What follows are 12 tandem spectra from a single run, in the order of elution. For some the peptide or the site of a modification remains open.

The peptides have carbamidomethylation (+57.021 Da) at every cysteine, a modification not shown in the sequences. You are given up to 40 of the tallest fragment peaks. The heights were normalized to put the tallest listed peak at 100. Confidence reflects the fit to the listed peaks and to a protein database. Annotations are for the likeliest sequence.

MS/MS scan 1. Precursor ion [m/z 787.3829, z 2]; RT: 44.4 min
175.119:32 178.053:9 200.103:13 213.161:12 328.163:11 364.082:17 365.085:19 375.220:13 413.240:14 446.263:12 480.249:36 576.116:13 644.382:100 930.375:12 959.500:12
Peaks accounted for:
y1+: 175.119
b2+: 200.103
b3+: 328.163
y8++: 480.249
y5+: 644.382
b9+: 930.375
y8+: 959.500
Proposed peptides:
  AQQTADEAN[+0.9840]ERALR, probability 40%

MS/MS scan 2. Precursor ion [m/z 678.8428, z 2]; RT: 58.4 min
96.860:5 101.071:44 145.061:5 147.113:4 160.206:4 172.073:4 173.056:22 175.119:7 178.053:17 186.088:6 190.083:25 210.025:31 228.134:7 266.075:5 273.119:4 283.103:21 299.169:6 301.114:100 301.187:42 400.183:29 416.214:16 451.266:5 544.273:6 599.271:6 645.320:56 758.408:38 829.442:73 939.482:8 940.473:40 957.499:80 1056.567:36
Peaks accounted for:
imm Q: 101.071
a2+: 145.061
y1+: 147.113
b2+: 173.056
internal GQ: 186.088
internal QV: 228.134
a3+: 273.119
b3-H2O+: 283.103
internal VQA: 299.169
b3+: 301.114
y3+: 301.187
b4+: 400.183
y4+: 416.214
y5+: 544.273
y6+: 645.320
y7+: 758.408
y8+: 829.442
y9-H2O+: 939.482
y9-NH3+: 940.473
y9+: 957.499
y10+: 1056.567
Proposed peptides:
  N[+0.9840]GQVQAITQDGPK, probability 98%
Precursor error: +2.2 ppm
Intensity explained: 86%
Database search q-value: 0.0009

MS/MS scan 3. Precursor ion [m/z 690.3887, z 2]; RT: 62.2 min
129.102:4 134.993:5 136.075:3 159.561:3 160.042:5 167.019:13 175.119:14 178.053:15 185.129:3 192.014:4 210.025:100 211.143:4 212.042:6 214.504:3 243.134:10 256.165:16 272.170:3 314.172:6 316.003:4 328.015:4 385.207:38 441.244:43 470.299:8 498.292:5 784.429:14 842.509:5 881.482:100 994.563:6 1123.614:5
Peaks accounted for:
y1+: 175.119
internal AI: 185.129
internal LP: 211.143
internal IE: 243.134
b3+: 256.165
internal AIE: 314.172
b4+: 385.207
y8++: 441.244
a5+: 470.299
b5+: 498.292
y7+: 784.429
y8+: 881.482
y9+: 994.563
y10+: 1123.614
Proposed peptides:
  AAIELPPAEKPSR via the M+1 peak, probability 90%
Intensity explained: 60%
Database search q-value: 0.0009

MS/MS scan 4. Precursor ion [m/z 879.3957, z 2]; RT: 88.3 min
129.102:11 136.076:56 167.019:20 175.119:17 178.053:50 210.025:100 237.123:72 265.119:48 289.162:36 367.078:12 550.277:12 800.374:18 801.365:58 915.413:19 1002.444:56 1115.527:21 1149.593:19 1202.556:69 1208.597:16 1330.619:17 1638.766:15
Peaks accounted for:
imm Y: 136.076
y1+: 175.119
a2+: 237.123
b2+: 265.119
y2+: 289.162
y6+: 801.365
y7+: 915.413
y8+: 1002.444
y9+: 1115.527
y10+: 1202.556
y11+: 1330.619
Proposed peptides:
  TYYQSLSNPNWN[+0.9840]NR, probability 85%
  TYYQSLSNPN[+0.9840]WNNR, probability 5%
Precursor error: -2.1 ppm
Intensity explained: 63%

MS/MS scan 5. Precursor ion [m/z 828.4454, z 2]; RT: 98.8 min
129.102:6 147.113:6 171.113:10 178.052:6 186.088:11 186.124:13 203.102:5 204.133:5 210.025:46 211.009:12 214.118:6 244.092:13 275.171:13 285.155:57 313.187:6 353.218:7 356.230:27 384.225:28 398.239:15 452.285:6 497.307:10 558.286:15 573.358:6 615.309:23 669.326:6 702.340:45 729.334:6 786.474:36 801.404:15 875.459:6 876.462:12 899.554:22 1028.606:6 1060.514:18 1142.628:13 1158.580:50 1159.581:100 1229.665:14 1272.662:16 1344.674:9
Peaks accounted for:
y1-H2O+: 129.102
y1+: 147.113
b2+: 171.113
y2-H2O+: 186.124
y2+: 204.133
b3+: 285.155
a4+: 356.230
b4+: 384.225
internal ANVL: 398.239
b5+: 497.307
y8+: 875.459
y8+ isotope: 876.462
y11+: 1158.580
y11+ isotope: 1159.581
Proposed peptides:
  VANVLPGEPFEAVQGK via the M+1 peak, probability 90%
Intensity explained: 48%
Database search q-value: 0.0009

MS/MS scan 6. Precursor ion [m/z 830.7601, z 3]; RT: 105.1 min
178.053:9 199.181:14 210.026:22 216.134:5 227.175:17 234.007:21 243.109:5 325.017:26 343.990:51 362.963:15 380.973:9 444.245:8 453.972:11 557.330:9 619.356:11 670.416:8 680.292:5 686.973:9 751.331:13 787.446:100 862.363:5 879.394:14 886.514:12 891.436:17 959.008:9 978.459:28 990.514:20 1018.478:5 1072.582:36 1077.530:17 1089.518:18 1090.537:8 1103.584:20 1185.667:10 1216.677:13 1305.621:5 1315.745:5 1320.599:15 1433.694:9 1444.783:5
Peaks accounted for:
y5+: 619.356
y7+: 787.446
y8+: 886.514
b18-H2O++: 891.436
b10+: 1018.478
y10+: 1072.582
b11+: 1089.518
y11+: 1185.667
Proposed peptides:
  TSSSSDRSPLASQLGEVPAPLYAR via the M+1 peak, probability 90%
Intensity explained: 33%
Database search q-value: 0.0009

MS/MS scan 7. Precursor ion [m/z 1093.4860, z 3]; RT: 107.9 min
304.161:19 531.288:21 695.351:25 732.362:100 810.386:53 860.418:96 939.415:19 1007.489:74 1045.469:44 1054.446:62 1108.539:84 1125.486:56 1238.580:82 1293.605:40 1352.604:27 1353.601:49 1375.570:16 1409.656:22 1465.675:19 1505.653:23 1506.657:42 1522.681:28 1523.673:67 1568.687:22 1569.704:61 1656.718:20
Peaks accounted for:
y2+: 304.161
y4+: 531.288
b5+: 695.351
y6+: 732.362
b6+: 810.386
y7+: 860.418
b7+: 939.415
y8+: 1007.489
b8+: 1054.446
y9+: 1108.539
b9+: 1125.486
b10+: 1238.580
y11+: 1293.605
b11+: 1352.604
y13+: 1465.675
y14-NH3+: 1505.653
y14+: 1522.681
b13+: 1568.687
Proposed peptides:
  YRDFIDEDALNTDSTGGN[+0.9840]GQTFQSNNIER, probability 90%
Precursor error: -1.0 ppm
Intensity explained: 72%

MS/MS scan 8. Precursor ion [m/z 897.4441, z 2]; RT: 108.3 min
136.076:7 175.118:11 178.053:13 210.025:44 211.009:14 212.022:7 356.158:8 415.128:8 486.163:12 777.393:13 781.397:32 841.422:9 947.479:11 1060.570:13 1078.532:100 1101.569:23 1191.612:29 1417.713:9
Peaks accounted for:
y1+: 175.118
b4-NH3+: 415.128
b5-NH3+: 486.163
y6+: 781.397
y9+: 1078.532
y10+: 1191.612
Proposed peptides:
  QMGDAVLPAEPPEWPR via the M+1 peak, probability 90%
Intensity explained: 53%
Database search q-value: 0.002

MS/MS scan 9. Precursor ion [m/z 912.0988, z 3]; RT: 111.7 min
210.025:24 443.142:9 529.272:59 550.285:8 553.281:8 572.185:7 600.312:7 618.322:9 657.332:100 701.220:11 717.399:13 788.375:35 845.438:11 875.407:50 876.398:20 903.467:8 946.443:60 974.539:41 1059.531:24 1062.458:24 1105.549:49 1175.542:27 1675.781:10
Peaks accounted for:
internal PDDD: 443.142
y5+: 529.272
internal PDDDE: 572.185
y6+: 600.312
y7+: 657.332
b7+: 717.399
y8+: 788.375
y9+: 875.407
y10+: 946.443
b10+: 974.539
y11+: 1059.531
Proposed peptides:
  KSLSMAVGSLPDDDEEIASMGAPGAER via the M+1 peak, probability 90%
Intensity explained: 66%
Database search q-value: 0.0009

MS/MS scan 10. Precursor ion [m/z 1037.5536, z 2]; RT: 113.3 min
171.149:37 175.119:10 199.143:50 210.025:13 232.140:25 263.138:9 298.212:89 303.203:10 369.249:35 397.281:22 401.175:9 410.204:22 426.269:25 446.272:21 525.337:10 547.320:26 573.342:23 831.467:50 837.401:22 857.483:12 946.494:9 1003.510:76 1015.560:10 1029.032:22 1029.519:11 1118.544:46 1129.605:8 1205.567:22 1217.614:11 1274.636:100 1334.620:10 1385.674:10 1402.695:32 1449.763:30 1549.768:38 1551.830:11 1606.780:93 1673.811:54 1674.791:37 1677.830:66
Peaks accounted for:
a2+: 171.149
y1+: 175.119
b2+: 199.143
y2+: 232.140
b3+: 298.212
internal VVVA: 369.249
b4+: 397.281
y4+: 446.272
b6+: 525.337
y5+: 547.320
y8+: 831.467
b9+: 857.483
y9+: 946.494
y10+: 1003.510
precursor-NH3++: 1029.032
y11+: 1118.544
y12+: 1217.614
y13+: 1274.636
y14-NH3+: 1385.674
y14+: 1402.695
y15+: 1549.768
y16+: 1606.780
y17+: 1677.830
Proposed peptides:
  VVVVAGFQGVDGN[+0.9840]GNITTLGR, probability 99%
Precursor error: +3.5 ppm
Intensity explained: 73%
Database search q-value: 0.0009

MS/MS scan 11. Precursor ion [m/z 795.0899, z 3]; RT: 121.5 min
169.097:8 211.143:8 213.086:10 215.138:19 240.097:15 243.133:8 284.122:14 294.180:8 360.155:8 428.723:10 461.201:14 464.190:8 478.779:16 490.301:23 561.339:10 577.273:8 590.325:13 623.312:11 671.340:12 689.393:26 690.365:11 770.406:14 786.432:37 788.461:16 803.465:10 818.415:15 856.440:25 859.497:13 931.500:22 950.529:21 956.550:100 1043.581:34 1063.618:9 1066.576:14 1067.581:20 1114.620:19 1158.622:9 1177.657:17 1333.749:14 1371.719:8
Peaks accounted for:
internal PA: 169.097
internal LP: 211.143
internal PD: 213.086
a2+: 215.138
b2+: 243.133
internal PDF: 360.155
internal PDFT: 461.201
y9++: 478.779
y5+: 590.325
internal PDFTPL: 671.340
y6+: 689.393
y7+: 788.461
y8+: 859.497
y9+: 956.550
y10+: 1043.581
y11+: 1114.620
y13+: 1371.719
Proposed peptides:
  ELPDFTPLVEQASPAVVNISTR, probability 90%
Precursor error: +2.0 ppm
Intensity explained: 49%
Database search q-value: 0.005

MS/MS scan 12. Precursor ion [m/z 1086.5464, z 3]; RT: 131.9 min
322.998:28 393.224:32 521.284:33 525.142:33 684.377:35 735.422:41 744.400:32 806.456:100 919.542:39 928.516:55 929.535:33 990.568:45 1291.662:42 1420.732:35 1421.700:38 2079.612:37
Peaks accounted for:
y3+: 393.224
y4+: 521.284
b7-H2O+: 684.377
y6+: 735.422
y7+: 806.456
y8+: 919.542
y9+: 990.568
y12+: 1291.662
y13+: 1420.732
Proposed peptides:
  SIMLGSLAEGTTEVEGFLEGEDALATIQAFR via the M+2 peak, probability 90%
Intensity explained: 61%
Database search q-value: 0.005

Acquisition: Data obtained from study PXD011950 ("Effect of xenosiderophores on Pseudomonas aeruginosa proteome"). Sample: Pseudomonas aeruginosa PAO1. Conditions of this sample: strain: PAO1; material: cell lysate; medium: iron-starvation medium. Digest: trypsin. The experiment used Q Exactive as its mass spectrometer.